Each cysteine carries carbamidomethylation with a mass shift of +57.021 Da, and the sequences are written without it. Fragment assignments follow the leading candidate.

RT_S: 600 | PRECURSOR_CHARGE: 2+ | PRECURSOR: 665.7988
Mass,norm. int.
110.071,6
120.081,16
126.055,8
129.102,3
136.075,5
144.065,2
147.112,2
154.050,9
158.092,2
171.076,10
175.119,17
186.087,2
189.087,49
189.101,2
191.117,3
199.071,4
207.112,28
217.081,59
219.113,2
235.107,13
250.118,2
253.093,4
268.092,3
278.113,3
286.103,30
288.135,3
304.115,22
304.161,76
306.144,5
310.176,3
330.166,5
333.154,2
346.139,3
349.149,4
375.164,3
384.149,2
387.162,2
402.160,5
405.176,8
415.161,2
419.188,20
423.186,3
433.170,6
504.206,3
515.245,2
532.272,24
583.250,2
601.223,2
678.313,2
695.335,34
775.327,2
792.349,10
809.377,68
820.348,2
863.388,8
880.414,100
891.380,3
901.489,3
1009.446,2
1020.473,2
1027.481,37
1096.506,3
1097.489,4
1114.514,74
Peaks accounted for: 175.119 (y1 +R), 304.161 (y2 +E), 419.188 (y3 +D), 532.272 (y4 +I), 695.335 (y5 +Y), 809.377 (y6 +N), 880.414 (y7 +A), 1027.481 (y8 +F), 1114.514 (y9 +S), 217.081 (b2 +SE), 304.115 (b3 +S), 158.092 (y1-NH3), 402.160 (y3-NH3), 515.245 (y4-NH3), 678.313 (y5-NH3), 792.349 (y6-NH3), 863.388 (y7-NH3), 1096.506 (y9-H2O), 1097.489 (y9-NH3), 199.071 (b2-H2O), 286.103 (b3-H2O), 433.170 (b4-H2O), 504.206 (b5-H2O), 189.087 (a2), 186.087 (int AN), 191.117 (int FA-CO), 207.112 (int SF-CO), 219.113 (int FA), 235.107 (int SF), 250.118 (int NY-CO), 278.113 (int NY), 288.135 (int SFA-H2O), 306.144 (int SFA), 333.154 (int FAN), 349.149 (int ANY), 120.081 (F immonium), 136.075 (Y immonium)
Proposed peptide: SESFANYIDER (confidence 99%)
Modifications: none
Formula: C57H83N15O22
Theoretical neutral mass: 1329.5837 Da
Share of listed intensity explained: 88%
Bond coverage: 9 of 10
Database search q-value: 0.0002
Measured neutral mass: 1329.583 Da
Residues whose order the peaks leave open: S1-E2

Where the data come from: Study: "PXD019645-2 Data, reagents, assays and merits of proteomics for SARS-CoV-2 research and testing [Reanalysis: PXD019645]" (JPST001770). The proteins underwent trypsin digestion. Acquisition instrument: Orbitrap Fusion Lumos.